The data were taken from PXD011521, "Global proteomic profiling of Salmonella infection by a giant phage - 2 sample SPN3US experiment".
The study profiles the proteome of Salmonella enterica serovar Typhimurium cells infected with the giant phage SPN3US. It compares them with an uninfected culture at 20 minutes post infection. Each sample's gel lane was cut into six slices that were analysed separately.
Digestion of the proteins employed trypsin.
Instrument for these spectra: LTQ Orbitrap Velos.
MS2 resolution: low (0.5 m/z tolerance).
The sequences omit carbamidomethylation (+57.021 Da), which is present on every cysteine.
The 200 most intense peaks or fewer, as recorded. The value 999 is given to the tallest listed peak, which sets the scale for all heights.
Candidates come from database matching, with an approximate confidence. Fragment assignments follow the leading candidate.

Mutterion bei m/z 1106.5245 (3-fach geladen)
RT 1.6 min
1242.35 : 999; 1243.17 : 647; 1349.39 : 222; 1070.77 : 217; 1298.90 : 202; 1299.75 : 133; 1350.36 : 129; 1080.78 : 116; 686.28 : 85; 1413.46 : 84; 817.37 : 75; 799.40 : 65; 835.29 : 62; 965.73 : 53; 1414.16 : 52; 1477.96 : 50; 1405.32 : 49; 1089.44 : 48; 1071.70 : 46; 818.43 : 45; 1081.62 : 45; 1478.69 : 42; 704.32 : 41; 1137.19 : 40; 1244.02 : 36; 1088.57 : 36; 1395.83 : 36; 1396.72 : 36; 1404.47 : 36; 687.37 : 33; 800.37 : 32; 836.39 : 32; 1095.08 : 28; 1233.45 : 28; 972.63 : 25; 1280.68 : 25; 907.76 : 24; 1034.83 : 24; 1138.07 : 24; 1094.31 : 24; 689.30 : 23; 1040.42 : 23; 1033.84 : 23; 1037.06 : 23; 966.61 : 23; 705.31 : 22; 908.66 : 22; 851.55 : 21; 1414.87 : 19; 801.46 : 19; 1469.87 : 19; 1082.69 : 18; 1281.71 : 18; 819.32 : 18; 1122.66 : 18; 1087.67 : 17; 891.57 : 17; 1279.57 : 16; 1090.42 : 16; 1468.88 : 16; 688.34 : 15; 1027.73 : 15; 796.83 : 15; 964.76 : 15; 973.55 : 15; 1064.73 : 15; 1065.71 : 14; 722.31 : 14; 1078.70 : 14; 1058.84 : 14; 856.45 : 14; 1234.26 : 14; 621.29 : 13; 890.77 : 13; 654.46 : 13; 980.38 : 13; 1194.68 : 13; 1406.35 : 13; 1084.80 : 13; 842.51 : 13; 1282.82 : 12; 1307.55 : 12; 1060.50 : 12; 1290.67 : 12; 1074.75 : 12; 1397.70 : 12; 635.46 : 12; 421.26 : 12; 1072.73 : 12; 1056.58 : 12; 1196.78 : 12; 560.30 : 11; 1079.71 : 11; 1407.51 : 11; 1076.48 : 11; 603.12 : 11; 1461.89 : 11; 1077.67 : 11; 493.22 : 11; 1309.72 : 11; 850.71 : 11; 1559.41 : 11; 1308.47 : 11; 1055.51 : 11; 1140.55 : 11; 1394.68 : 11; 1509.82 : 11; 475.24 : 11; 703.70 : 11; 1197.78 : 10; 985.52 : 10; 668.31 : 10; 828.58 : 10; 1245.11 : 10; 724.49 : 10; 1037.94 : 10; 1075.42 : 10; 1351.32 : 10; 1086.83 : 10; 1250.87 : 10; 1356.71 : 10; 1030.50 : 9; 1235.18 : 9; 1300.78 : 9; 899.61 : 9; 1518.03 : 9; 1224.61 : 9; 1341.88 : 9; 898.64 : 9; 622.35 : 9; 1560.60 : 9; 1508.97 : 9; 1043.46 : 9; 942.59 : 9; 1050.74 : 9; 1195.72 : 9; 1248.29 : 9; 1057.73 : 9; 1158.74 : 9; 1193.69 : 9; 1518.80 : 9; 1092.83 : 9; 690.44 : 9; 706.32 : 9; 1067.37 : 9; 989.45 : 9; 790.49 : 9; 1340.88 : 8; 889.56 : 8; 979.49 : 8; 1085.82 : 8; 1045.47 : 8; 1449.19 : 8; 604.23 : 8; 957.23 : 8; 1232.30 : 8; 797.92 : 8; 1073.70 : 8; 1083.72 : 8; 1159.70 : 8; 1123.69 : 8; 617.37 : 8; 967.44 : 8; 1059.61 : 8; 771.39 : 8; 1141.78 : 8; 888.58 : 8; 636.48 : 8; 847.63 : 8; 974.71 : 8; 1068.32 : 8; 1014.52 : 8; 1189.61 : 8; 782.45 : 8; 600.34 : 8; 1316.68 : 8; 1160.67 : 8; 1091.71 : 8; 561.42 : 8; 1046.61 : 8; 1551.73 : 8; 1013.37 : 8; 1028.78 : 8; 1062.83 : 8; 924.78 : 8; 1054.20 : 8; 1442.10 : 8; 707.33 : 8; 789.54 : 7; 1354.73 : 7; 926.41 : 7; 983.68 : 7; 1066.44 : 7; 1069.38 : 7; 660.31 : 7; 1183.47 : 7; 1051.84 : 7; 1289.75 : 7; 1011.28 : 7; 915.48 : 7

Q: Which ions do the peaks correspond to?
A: y5 = 686.28 | y6 = 799.40 | y16++ = 972.63 | y17++ = 1037.06 | y18++ = 1080.78 | y19++ = 1137.19 | y21++ = 1242.35 | y22++ = 1298.90 | y23++ = 1349.39 | y24++ = 1413.46 | y25++ = 1477.96 | b7 = 835.29 | b7-H2O = 817.37 | y5 13C = 687.37 | y6 13C = 800.37 | b7-H2O 13C = 818.43 | b7 13C = 836.39

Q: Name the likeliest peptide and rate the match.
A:
#1 EAYEQTLPLLSEYSTWVGQHEGLYNAYR	0.99

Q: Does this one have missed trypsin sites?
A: No missed sites.

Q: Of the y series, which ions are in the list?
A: y5, y6, y16, y17, y18, y19, y21, y22, y23, y24 and y25.